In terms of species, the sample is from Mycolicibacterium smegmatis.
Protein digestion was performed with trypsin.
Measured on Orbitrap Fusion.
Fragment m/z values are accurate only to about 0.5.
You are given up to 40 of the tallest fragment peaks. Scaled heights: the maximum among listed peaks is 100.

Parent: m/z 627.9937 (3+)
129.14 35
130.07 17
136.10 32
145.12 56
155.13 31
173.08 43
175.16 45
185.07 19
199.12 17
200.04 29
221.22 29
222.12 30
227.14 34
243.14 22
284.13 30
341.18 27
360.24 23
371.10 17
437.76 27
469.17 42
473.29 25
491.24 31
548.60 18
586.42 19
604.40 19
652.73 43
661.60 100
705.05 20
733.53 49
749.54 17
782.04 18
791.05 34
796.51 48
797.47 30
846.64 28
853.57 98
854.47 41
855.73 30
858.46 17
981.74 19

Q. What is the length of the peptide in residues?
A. Residues: 18.

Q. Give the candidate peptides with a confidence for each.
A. ATEDGSPENKGPLLINAR
Match probability: 99%
Could also be: none found

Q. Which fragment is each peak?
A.
a2 145.12
b2-H2O 155.13
b2 173.08
y1 175.16
b3-H2O 284.13
y3 360.24
y4 473.29
y9²⁺ 491.24
y10²⁺ 548.60
y5 586.42
y12²⁺ 661.60
y13²⁺ 705.05
y14²⁺ 733.53
y15-H2O²⁺ 782.04
y15²⁺ 791.05
y7 796.51
y7 isotope 797.47
y16-H2O²⁺ 846.64
y8 853.57
y16²⁺ 855.73
y9 981.74

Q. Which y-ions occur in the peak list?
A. y1, y3, y4, y5, y7, y8, y9, y10, y12, y13, y14, y15 and y16.